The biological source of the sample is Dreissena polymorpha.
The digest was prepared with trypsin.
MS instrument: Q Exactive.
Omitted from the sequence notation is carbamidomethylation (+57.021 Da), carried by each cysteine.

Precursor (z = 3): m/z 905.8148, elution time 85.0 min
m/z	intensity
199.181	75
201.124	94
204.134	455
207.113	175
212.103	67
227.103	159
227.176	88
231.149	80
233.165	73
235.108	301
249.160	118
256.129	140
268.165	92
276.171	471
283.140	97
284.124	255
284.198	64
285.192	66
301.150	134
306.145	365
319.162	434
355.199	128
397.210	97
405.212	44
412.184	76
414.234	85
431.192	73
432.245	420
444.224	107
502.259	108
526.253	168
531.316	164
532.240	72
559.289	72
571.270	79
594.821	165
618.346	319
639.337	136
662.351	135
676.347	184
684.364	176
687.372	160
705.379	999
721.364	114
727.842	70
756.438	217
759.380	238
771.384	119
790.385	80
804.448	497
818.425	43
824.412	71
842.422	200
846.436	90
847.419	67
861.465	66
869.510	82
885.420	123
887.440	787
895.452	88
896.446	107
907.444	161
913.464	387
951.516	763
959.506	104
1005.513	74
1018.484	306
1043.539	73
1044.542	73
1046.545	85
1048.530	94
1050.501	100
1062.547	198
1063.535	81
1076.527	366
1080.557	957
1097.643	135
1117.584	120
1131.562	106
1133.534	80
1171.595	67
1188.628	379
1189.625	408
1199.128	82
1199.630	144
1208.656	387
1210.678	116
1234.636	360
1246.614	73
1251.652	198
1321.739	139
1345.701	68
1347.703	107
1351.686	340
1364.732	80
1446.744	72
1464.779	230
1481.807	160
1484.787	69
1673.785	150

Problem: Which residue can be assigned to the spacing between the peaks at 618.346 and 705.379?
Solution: Between the peaks lies a gap of 87.033, matching serine (S), for which the residue mass is 87.032.

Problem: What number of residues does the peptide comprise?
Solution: The peptide is 24 residues long.

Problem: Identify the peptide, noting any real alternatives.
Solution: FKPEKTDLSAAYIK[+43.0058]EFVSSVLDGK
Match confidence: 90%
Alternatives: none in contention

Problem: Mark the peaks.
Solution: 204.134 y2; 319.162 y3; 432.245 y4; 531.316 y5; 618.346 y6; 705.379 y7; 804.448 y8; 951.516 y9; 1080.557 y10; 1251.652 y11; 1364.732 y12; 1043.539 y19++; 276.171 b2; 502.259 b4; 846.436 b7; 1046.545 b9; 1117.584 b10; 1188.628 b11; 594.821 b11++; 1351.686 b12; 676.347 b12++; 1464.779 b13; 1199.128 b21++; 301.150 y3-H2O; 414.234 y4-H2O; 687.372 y7-H2O; 1062.547 y10-H2O; 1063.535 y10-NH3; 1234.636 y11-NH3; 1347.703 y12-NH3; 1171.595 b11-NH3; 1446.744 b13-H2O; 201.124 int. LS; 207.113 int. AY-CO; 227.103 int. PE; 235.108 int. AY; 285.192 int. IK[+43.0058]; 306.145 int. AAY; 355.199 int. KPE; 571.270 int. PEKTD; 1189.625 b11 iso1; 1199.630 b21++ iso1

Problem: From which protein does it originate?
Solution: Protein disulfide-isomerase (DPMN_032325, A0A9D4M3R1), residues 323 to 346.

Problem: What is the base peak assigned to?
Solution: m/z 705.379 = y7; the last 7 residues (SSVLDGK), charge 1+.